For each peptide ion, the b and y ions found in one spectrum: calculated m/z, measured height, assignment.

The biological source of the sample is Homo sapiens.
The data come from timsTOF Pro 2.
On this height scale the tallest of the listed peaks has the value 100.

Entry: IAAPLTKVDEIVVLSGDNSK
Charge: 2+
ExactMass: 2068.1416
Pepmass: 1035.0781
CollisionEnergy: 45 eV
productMz: [256.166, 348.188, 463.215, 520.236, 567.350, 607.268, 695.445, 720.352, 794.513, 918.489, 1038.583, 1151.667, 1160.616, 1275.643, 1349.804, 1374.711, 1502.806]
ab: [56, 46, 59, 25, 21, 52, 100, 23, 11, 43, 11, 26, 35, 98, 52, 52, 10]
annotation: ["b3", "y3", "y4", "y5", "b6", "y6", "b7", "y7", "b8", "y9", "b10", "b11", "y11", "y12", "b13", "y13", "y14"]

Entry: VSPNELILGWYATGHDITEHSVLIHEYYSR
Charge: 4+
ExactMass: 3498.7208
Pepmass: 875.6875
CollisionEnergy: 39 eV
productMz: [425.214, 427.693, 484.235, 527.246, 588.278, 590.311, 640.330, 702.357, 717.320, 766.878, 817.402, 854.379, 873.944, 933.973, 967.463, 999.987, 1028.498, 1079.022, 1080.547, 1114.540, 1117.547, 1179.616, 1196.072, 1266.648, 1289.111, 1317.622, 1374.164, 1403.707, 1430.706, 1532.749, 1633.797]
ab: [30, 52, 59, 50, 61, 27, 14, 46, 36, 34, 65, 64, 26, 67, 16, 86, 14, 98, 34, 54, 18, 35, 34, 59, 95, 91, 31, 71, 100, 74, 14]
annotation: ["y3", "y6^2", "y7^2", "b5", "y4", "y9^2", "b6", "y11^2", "y5", "y12^2", "y13^2", "y6", "y14^2", "b17^2", "y7", "y16^2", "y17^2", "y18^2", "y8", "y19^2", "b20^2", "y9", "y20^2", "y10", "y21^2", "y22^2", "y23^2", "y11", "y24^2", "y12", "y13"]

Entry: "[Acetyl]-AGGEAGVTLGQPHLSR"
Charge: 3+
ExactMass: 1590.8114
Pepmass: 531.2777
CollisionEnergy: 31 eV
productMz: [228.098, 512.294, 609.347, 794.427, 907.511]
ab: [100, 75, 95, 41, 14]
annotation: ["b3", "y4", "y5", "y7", "y8"]

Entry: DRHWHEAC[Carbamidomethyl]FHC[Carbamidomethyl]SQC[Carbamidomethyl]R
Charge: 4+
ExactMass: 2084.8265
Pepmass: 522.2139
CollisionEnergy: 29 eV
productMz: [272.135, 366.670, 409.194, 424.169, 431.191, 466.710, 497.703, 546.725, 550.240, 577.718, 595.274, 613.237, 710.271, 847.330, 861.375, 1225.466]
ab: [100, 87, 12, 62, 53, 29, 13, 16, 29, 24, 43, 80, 81, 34, 58, 61]
annotation: ["b2", "b5^2", "b3", "y6^2", "b6^2", "b7^2", "y7^2", "b8^2", "y4", "y8^2", "b4", "y9^2", "y5", "y6", "b6", "y9"]

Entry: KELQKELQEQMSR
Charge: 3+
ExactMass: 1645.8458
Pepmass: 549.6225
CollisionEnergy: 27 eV
productMz: [258.145, 389.679, 393.191, 435.258, 499.287, 521.250, 574.790, 638.819, 650.293, 759.883, 778.351, 869.509, 891.435, 997.568, 1020.478, 1148.573]
ab: [62, 37, 11, 24, 100, 10, 46, 53, 66, 47, 20, 45, 43, 11, 11, 28]
annotation: ["b2", "y6^2", "y3", "b7^2", "b4", "y4", "y9^2", "y10^2", "y5", "y12^2", "y6", "b7", "y7", "b8", "y8", "y9"]

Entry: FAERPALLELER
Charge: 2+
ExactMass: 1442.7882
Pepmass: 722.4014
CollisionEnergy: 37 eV
productMz: [348.155, 417.246, 504.257, 659.372, 672.346, 785.430, 843.493, 898.515, 940.546, 1027.557, 1269.684]
ab: [39, 64, 45, 74, 58, 15, 62, 17, 33, 35, 100]
annotation: ["b3", "y3", "b4", "y5", "b6", "b7", "y7", "b8", "y8", "b9", "b11"]

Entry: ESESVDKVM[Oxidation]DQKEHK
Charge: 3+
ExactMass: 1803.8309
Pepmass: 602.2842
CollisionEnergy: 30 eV
productMz: [335.188, 413.214, 466.219, 515.753, 541.309, 579.800, 637.314, 686.848, 730.364, 784.395, 874.415]
ab: [78, 16, 31, 55, 100, 56, 48, 50, 72, 86, 36]
annotation: ["y5^2", "y3", "y7^2", "y8^2", "y4", "y9^2", "y10^2", "y11^2", "y12^2", "y6", "b8"]

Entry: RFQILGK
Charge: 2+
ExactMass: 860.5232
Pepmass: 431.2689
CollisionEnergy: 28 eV
productMz: [304.177, 317.218, 432.235, 545.319, 658.404, 705.429, 715.425]
ab: [31, 44, 100, 62, 35, 7, 8]
annotation: ["b2", "y3", "b3", "b4", "b5", "y6", "b6"]

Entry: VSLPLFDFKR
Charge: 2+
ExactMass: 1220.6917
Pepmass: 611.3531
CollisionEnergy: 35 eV
productMz: [303.214, 450.282, 510.329, 565.309, 712.378, 825.462, 922.515, 1035.599, 1122.631]
ab: [62, 45, 45, 32, 53, 28, 100, 34, 44]
annotation: ["y2", "y3", "b5", "y4", "y5", "y6", "y7", "y8", "y9"]

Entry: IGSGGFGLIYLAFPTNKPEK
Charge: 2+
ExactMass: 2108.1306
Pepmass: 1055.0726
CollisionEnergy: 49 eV
productMz: [315.166, 373.208, 501.303, 519.256, 576.278, 615.346, 689.362, 802.446, 813.446, 960.515, 965.509, 1031.552, 1078.593, 1144.636, 1296.699, 1307.699, 1420.783, 1590.889]
ab: [31, 13, 45, 100, 45, 31, 31, 22, 42, 35, 38, 62, 58, 65, 58, 26, 14, 56]
annotation: ["b4", "y3", "y4", "b6", "b7", "y5", "b8", "b9", "y7", "y8", "b10", "y9", "b11", "y10", "b13", "y11", "y12", "y14"]

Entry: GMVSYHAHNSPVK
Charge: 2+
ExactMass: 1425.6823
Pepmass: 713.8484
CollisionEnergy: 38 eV
productMz: [288.138, 343.234, 752.405, 889.464, 1052.527, 1084.463, 1238.628]
ab: [100, 56, 36, 22, 18, 18, 45]
annotation: ["b3", "y3", "y7", "y8", "y9", "b10", "y11"]

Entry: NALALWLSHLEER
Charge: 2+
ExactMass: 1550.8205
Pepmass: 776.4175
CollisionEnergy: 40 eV
productMz: [299.171, 683.347, 770.379, 869.488, 883.463, 1069.542, 1253.664]
ab: [100, 12, 28, 13, 30, 45, 29]
annotation: ["b3", "y5", "y6", "b8", "y7", "y8", "y10"]